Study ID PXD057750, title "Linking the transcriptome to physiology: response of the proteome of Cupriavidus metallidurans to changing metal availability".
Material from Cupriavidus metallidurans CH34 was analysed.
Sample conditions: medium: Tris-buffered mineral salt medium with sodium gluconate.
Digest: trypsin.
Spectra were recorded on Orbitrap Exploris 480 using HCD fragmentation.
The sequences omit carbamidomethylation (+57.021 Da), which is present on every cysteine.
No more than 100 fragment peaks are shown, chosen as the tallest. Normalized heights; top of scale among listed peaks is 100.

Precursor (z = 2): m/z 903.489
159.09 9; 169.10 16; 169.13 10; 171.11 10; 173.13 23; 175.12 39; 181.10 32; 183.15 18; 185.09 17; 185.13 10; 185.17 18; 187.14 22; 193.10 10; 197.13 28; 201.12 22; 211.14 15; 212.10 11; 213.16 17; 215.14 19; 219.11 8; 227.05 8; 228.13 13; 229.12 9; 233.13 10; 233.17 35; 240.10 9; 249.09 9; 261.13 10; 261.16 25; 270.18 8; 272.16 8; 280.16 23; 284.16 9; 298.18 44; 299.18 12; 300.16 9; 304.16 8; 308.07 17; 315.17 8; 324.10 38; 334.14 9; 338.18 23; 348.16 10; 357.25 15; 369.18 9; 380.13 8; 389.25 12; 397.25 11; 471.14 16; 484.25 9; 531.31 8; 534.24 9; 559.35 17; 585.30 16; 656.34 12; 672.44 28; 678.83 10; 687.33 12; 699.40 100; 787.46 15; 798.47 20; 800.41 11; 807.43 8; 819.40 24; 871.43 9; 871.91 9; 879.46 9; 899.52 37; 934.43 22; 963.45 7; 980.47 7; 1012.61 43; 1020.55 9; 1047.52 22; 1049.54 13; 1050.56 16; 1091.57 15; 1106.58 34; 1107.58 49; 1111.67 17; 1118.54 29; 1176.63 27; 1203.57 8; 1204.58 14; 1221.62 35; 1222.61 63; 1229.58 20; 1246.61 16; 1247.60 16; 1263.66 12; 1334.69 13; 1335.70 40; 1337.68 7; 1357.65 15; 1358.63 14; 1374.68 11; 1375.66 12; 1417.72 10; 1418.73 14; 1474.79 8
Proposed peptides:
#1 LFADTM[Oxidation]VLTVPASSPIK	near certain
Modified residues: oxidation on M6
Molecular formula: C82H136N18O25S
Theoretical neutral mass: 1804.9645 Da
Intensity explained: 25%
Protein's organism: Cupriavidus metallidurans
Observed mass: 1804.963 Da
Assignments:
y3 357.25
y5 531.31
y7 699.40
y8 798.47
y9 899.52
y10 1012.61
y11 1111.67
y14 1474.79
b2 261.16
b10 1107.58
a2 233.17
int TVP-H2O 280.16
int TVP 298.18
int FAD 334.14
int TM[Oxidation]V 348.16